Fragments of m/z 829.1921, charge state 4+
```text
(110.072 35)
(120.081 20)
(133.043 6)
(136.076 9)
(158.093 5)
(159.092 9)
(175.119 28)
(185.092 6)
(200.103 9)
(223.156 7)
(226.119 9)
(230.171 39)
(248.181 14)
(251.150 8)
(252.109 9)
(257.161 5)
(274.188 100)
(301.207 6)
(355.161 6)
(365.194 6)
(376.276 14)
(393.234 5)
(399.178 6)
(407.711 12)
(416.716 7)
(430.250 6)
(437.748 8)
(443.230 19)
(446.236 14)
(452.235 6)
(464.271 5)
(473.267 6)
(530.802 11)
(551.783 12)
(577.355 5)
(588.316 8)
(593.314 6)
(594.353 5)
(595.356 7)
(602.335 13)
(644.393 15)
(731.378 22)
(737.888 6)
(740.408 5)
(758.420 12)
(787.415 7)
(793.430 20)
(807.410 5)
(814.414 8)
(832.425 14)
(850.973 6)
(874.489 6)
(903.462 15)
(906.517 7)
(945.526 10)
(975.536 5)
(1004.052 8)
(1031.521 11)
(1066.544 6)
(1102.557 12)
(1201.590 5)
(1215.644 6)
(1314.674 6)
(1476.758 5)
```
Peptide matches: {"[TMT6plex]-AETAETAQALFNHLIALDDAAK[TMT6plex]DGDVR": 0.99}
Mods: a TMT 6/10/11-plex tag on the N-terminus and a TMT 6/10/11-plex tag on K22
Share of listed intensity explained: 61%
Protein's organism: Synechococcus elongatus
Fragment annotation: 110.072 imm. H, 120.081 imm. F, 158.093 y(1)-NH3, 175.119 y(1), 200.103 AQ internal, 223.156 HL-CO internal, 230.171 intact tag, 251.150 HL internal, 252.109 NH internal, 257.161 y(2)-NH3, 274.188 y(2), 301.207 b(1), 365.194 NHL internal, 399.178 FNH internal, 430.250 b(2), 446.236 y(4), 530.802 y(8)++, 588.316 y(9)++, 602.335 b(4), 731.378 b(5), 737.888 y(12)++, 807.410 b(13)++, 814.414 b(6)-H2O, 832.425 b(6), 850.973 y(14)++, 903.462 b(7), 1031.521 b(8), 1102.557 b(9), 1215.644 b(10), 1476.758 b(12)

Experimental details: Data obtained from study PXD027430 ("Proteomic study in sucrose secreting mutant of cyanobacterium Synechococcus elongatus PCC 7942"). Taxon: Synechococcus elongatus PCC 7942 = FACHB-805. The sample: strain: PCC 7942. The enzyme used for digestion was trypsin. The mass spectrometer was Q Exactive HF.